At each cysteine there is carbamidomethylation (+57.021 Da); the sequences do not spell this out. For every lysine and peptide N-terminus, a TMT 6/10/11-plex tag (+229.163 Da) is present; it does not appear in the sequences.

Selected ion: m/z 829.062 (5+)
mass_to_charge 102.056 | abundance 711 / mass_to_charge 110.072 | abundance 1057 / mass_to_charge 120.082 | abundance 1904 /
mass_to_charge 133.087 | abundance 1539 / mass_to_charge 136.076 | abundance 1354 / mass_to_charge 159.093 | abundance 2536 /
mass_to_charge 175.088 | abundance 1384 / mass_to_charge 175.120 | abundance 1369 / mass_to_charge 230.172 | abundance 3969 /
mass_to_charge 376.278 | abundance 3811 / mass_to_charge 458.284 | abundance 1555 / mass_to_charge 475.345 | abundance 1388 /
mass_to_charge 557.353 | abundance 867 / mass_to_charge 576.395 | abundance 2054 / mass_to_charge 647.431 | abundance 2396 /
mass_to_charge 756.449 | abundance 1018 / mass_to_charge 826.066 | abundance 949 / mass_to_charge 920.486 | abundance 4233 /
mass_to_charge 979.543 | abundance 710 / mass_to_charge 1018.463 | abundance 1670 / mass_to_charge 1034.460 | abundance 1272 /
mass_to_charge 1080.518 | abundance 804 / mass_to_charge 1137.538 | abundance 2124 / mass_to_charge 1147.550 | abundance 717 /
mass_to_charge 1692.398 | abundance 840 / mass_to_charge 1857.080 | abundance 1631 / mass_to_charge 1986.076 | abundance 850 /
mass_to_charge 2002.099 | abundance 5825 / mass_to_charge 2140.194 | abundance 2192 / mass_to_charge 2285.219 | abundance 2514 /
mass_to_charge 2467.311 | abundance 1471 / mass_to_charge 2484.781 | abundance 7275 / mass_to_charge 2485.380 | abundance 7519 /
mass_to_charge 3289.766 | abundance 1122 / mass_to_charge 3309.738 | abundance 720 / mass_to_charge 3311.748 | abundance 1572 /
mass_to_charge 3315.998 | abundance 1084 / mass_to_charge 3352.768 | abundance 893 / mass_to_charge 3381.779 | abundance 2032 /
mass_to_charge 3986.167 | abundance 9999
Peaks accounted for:
376.28	y1
475.35	y2
576.40	y3
647.43	y4
2002.10	y16
2285.22	y19
458.28	b2
557.35	b3
756.45	b5
1857.08	b13
2140.19	b16
3381.78	b27
102.06	immonium E
120.08	immonium F
136.08	immonium Y
230.17	intact tag
Putative IDs:
1. LDVAQISEISKVDAPDTFERPIYAGNAIATVK, carrying a sodium ion in place of a proton (+21.982 Da) at an undetermined site 40%

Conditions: The sample under study is from Cupriavidus necator H16. Experimental condition: strain: H16; material: cells. The proteins underwent trypsin digestion. The instrument in this experiment was Q Exactive. Fragments with a clear isotope pattern were recalculated as singly charged ions.